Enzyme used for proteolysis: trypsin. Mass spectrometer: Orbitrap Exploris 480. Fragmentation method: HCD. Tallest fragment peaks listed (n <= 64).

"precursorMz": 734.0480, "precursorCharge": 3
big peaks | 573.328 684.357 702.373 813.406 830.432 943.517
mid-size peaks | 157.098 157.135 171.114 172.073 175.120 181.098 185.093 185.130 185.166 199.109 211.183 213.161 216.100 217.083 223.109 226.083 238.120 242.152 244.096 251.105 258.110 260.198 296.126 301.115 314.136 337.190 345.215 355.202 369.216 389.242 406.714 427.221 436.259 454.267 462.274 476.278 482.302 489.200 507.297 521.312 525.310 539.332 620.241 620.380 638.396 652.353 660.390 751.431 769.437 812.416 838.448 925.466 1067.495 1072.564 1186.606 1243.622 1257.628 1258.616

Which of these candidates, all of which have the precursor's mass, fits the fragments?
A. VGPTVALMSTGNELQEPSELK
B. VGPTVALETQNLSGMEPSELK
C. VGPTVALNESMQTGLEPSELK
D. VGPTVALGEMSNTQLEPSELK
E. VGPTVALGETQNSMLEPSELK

Select A (VGPTVALMSTGNELQEPSELK).

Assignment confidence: 99%
Peak identities: 157.098: b2 | 157.135: int. AL-CO | 171.114: int. VA | 172.073: int. GN | 181.098: int. PT-H2O | 185.093: int. PS | 185.130: int. AL | 199.109: int. PT | 216.100: int. NE-CO | 217.083: int. SE | 226.083: int. NE-H2O | 242.152: int. LQ | 244.096: int. NE | 258.110: int. QE | 260.198: y2 | 296.126: int. EPS-H2O | 301.115: int. GNE | 314.136: int. EPS | 337.190: b4-H2O | 355.202: b4 | 369.216: int. PTVA | 389.242: y3 | 406.714: y7-H2O(2+) | 427.221: int. PSEL | 436.259: b5-H2O | 454.267: b5 | 476.278: y4 | 482.302: int. PTVAL | 507.297: b6-H2O | 525.310: b6 | 573.328: y5 | 620.380: b7-H2O | 638.396: b7 | 684.357: y6-H2O | 702.373: y6 | 751.431: b8-H2O | 769.437: b8 | 812.416: y7-H2O | 813.406: y7-NH3 | 830.432: y7 | 838.448: b9-H2O | 943.517: y8 | 1072.564: y9 | 1186.606: y10 | 1243.622: y11 | 1257.628: b13